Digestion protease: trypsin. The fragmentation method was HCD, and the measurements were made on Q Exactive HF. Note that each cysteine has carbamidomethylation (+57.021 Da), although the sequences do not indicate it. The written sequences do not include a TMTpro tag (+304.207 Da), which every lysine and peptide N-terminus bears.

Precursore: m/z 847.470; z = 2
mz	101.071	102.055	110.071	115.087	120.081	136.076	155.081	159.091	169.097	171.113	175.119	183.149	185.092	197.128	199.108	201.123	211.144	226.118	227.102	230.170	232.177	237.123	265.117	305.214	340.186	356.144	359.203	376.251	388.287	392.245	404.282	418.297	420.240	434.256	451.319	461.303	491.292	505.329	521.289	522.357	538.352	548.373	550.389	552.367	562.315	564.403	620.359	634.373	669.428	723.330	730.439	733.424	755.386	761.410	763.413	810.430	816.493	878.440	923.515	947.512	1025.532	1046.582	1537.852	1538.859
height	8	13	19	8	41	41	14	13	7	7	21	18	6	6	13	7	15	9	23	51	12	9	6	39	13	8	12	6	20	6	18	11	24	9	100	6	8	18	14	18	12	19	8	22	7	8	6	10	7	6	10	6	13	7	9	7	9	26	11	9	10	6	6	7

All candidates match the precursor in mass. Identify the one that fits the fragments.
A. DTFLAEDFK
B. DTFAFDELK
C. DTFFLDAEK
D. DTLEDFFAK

(D)
Matched b and y ions per candidate: 3 for A, 4 for B, 3 for C and 9 for D.

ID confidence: confident, 99%
Peak labels:
Imm-E 102.055
Imm-F 120.081
tag ion 305.214
a1 392.245
b1 420.240
y1 451.319
y2-17 505.329
b2 521.289
y2 522.357
b3 634.373
y3 669.428
b4 763.413
y4 816.493
b5 878.440